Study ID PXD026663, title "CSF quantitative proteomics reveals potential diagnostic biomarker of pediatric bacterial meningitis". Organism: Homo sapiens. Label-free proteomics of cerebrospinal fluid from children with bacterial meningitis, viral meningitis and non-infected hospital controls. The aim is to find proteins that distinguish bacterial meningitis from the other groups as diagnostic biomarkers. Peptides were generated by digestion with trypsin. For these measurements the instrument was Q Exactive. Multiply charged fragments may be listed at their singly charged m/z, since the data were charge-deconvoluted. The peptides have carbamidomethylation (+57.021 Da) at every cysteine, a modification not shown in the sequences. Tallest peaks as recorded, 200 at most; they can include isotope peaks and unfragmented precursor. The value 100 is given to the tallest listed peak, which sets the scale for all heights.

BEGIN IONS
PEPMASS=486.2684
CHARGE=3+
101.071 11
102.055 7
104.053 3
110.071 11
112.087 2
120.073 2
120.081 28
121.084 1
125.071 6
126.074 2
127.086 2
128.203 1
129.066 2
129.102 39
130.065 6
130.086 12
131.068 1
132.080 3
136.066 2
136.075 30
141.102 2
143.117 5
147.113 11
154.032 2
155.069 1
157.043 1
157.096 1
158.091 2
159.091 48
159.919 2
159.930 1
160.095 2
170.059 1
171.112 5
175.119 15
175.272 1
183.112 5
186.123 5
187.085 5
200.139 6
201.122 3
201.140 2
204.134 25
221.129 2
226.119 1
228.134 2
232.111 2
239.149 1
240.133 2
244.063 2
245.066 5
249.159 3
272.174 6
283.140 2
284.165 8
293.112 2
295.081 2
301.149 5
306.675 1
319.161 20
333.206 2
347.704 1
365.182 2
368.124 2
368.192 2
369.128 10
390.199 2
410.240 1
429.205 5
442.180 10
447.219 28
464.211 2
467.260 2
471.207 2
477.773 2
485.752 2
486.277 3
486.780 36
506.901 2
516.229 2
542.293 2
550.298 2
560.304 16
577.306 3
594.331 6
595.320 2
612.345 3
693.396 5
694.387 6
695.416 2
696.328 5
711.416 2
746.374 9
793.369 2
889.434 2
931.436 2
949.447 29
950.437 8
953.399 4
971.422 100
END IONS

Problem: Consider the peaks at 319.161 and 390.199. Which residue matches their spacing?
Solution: A gap of 71.038 fits alanine (A), residue mass 71.037.

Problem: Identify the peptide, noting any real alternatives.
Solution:
#1 QKAGVQVWLGAN(+0.98)GK 0.99

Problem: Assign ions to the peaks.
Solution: a1 at 101.071 | b2-H2O++ at 120.081 | y1-H2O at 129.102 | y1-NH3 at 130.086 | y1 at 147.113 | imm(W) at 159.091 | imm(W) isotope at 160.095 | y2-H2O at 186.123 | y2 at 204.134 | internal AGV at 228.134 | b2-H2O at 239.149 | b2-NH3 at 240.133 | y3-H2O at 301.149 | b6++ at 306.675 | y3 at 319.161 | y7-NH3++ at 365.182 | b4-NH3 at 368.192 | y4 at 390.199 | y5 at 447.219 | b5-NH3 at 467.260 | y6 at 560.304 | b6-H2O at 594.331 | b6-NH3 at 595.320 | b6 at 612.345 | b7-NH3 at 694.387 | b7 at 711.416

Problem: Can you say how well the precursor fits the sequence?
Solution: Error in ppm: 0.0 (calculated m/z 486.2684).

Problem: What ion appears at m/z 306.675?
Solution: The peak at m/z 306.675 is the ion b6++, which here means the first 6 residues (QKAGVQ), charge 2+.

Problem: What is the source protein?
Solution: IgGFc-binding protein (FCGBP, Q9Y6R7), residues 5342 to 5355.

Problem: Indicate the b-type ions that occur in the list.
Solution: b6 and b7.